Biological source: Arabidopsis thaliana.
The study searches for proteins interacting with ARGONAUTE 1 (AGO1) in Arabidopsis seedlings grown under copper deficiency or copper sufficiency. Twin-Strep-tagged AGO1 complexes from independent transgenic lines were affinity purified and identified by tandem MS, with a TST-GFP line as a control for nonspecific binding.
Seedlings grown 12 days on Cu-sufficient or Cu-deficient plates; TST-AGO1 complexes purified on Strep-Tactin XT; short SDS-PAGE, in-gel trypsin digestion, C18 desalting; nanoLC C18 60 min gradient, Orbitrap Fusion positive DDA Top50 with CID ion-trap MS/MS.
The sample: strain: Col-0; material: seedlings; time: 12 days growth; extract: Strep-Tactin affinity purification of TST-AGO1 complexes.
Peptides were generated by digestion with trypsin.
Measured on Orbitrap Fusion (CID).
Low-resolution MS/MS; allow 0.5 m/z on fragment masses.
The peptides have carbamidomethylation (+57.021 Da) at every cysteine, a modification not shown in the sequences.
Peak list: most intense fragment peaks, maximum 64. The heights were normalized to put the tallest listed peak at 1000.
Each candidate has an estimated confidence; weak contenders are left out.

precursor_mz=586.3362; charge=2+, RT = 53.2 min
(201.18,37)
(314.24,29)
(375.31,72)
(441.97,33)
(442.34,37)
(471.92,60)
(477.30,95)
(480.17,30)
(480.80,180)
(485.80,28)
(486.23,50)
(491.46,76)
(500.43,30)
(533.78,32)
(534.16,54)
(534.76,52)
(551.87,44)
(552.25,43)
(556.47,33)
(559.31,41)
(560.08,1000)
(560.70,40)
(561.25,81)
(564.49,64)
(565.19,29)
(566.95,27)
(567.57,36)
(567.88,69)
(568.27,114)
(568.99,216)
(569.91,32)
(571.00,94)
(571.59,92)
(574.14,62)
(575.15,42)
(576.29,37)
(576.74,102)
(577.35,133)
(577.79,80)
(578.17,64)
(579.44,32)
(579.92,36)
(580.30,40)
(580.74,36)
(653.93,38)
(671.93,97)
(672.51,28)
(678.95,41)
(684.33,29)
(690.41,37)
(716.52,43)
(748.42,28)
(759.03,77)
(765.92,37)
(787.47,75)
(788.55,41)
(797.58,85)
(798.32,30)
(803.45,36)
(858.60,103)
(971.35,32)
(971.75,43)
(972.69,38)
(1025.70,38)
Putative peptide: AEIAADLLEVK (very strong, 99%)
Formula: C52H90N12O18 | Calculated mass: 1170.6496 Da | Precursor mass error: +7.0 ppm | Explained intensity: 20% | Residues the ladder does not order: A1-E2, E9-V10
What each peak is:
(201.18,37) b2
(314.24,29) b3
(375.31,72) y3
(441.97,33) unassigned
(442.34,37) unassigned
(471.92,60) unassigned
(477.30,95) y9-H2O++
(480.17,30) unassigned
(480.80,180) unassigned
(485.80,28) unassigned
(486.23,50) unassigned
(491.46,76) unassigned
(500.43,30) unassigned
(533.78,32) unassigned
(534.16,54) unassigned
(534.76,52) unassigned
(551.87,44) unassigned
(552.25,43) unassigned
(556.47,33) unassigned
(559.31,41) unassigned
(560.08,1000) unassigned
(560.70,40) unassigned
(561.25,81) unassigned
(564.49,64) unassigned
(565.19,29) unassigned
(566.95,27) unassigned
(567.57,36) unassigned
(567.88,69) unassigned
(568.27,114) unassigned
(568.99,216) unassigned
(569.91,32) unassigned
(571.00,94) unassigned
(571.59,92) b6
(574.14,62) unassigned
(575.15,42) unassigned
(576.29,37) unassigned
(576.74,102) unassigned
(577.35,133) precursor-H2O++
(577.79,80) unassigned
(578.17,64) unassigned
(579.44,32) unassigned
(579.92,36) unassigned
(580.30,40) unassigned
(580.74,36) unassigned
(653.93,38) unassigned
(671.93,97) unassigned
(672.51,28) unassigned
(678.95,41) unassigned
(684.33,29) b7
(690.41,37) unassigned
(716.52,43) y6
(748.42,28) unassigned
(759.03,77) unassigned
(765.92,37) unassigned
(787.47,75) y7
(788.55,41) y7 isotope
(797.58,85) b8
(798.32,30) unassigned
(803.45,36) unassigned
(858.60,103) y8
(971.35,32) unassigned
(971.75,43) y9
(972.69,38) unassigned
(1025.70,38) b10